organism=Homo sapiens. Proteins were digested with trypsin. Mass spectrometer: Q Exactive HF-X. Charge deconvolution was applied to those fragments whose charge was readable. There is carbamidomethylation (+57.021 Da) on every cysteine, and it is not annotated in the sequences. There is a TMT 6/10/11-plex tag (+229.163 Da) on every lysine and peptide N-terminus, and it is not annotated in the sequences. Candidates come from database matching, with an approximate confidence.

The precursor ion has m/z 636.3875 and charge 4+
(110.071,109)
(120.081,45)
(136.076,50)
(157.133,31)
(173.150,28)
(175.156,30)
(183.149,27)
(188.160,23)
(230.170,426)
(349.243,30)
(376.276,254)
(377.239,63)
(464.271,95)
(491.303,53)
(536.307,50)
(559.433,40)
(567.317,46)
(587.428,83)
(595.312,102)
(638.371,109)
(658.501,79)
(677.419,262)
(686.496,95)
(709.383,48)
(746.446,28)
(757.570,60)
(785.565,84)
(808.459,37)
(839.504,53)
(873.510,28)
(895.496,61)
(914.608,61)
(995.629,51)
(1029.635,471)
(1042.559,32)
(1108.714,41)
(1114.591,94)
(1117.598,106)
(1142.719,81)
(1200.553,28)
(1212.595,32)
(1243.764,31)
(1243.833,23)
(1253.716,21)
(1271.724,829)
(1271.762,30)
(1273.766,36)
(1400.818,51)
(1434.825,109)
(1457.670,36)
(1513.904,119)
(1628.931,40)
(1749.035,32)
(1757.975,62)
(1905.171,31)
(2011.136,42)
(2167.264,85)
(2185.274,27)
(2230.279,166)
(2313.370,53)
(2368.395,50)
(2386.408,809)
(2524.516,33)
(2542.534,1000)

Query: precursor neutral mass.
Computed: 2541.521 Da. Method: (m/z − 1.00728) × 4.

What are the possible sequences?
KVVEDIEYLKFDK
Posterior probability: 99%

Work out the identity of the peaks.
F immonium	120.08
Y immonium	136.08
intact tag	230.17
y1	376.28
y2	491.30
a1	559.43
b1	587.43
y3	638.37
a2	658.50
b2	686.50
a3	757.57
b3	785.57
b4	914.61
y4	995.63
b5	1029.64
y5	1108.71
b6	1142.72
a7	1243.76
b7	1271.76
y7	1400.82
b8	1434.83
y8	1513.90
y9	1628.93
y10	1757.98
b10	1905.17
b12	2167.26
prec	2542.53